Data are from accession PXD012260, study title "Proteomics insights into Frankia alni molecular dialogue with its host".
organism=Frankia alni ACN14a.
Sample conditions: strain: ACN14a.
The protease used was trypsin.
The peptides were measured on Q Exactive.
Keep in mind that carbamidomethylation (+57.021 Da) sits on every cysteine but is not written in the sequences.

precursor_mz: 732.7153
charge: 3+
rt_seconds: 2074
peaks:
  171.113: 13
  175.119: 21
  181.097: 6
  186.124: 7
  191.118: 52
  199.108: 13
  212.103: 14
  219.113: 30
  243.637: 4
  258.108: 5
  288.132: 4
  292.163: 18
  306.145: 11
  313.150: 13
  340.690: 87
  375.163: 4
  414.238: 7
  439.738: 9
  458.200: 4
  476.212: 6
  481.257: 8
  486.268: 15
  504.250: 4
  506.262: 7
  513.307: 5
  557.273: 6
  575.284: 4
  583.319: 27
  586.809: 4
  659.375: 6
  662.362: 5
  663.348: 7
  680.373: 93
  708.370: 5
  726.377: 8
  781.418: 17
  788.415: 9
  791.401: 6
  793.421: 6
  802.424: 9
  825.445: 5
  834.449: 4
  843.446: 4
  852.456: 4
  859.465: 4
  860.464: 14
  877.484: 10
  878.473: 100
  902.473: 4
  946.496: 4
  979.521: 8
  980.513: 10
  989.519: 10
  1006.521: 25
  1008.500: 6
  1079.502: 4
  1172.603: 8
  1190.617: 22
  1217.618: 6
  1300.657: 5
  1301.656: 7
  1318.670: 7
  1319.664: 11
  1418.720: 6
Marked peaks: y1 +R (175.119), y4 +PVD (486.268), y4 2+ (243.637), y5 +P (583.319), y5 2+ (292.163), y6 +P (680.373), y6 2+ (340.690), y7 +T (781.418), y8 +P (878.473), y8 2+ (439.738), y9 +T (979.521), y11 +PN (1190.617), y12 +E (1319.664), y13 +V (1418.720), y15 2+ +GK (802.424), y19 2+ (989.519), b2 +AF (219.113), b3 +S (306.145), b9 (877.484), b10 +E (1006.521), b12 +PN (1217.618), b13 +T (1318.670), y6-H2O (662.362), y6-NH3 (663.348), y9-H2O 2+ (481.257), y11-H2O (1172.603), y11-H2O 2+ (586.809), y15-H2O 2+ (793.421), y16-NH3 2+ (843.446), y19-H2O 2+ (980.513), b3-H2O (288.132), b4-H2O (375.163), b5-H2O (476.212), b6-H2O (575.284), b9-H2O (859.465), b13-H2O (1300.657), a2 (191.118), int TP-CO (171.113), int TP-H2O (181.097), int GK (186.124), int TP (199.108), int PN (212.103), int PNT (313.150), int PPPVD (506.262), b13-H2O isotope (1301.656)
Hits: {"AFSSTVGKVEPNTPTPPPVDR": "almost certain, 99%"}
Molecular formula: C97H154N26O32 | Bonds covered: 13 of 20 | From protein: Glutamate binding protein of ABC transporter system (FRAAL5714, Q0RDX0) | Position in protein: 307-327 | Organism: Frankia alni | Neutral mass: 2195.124 Da | Residues the ladder does not order: A1-F2, S4-V6, G7-K8, P11-N12, P18-D20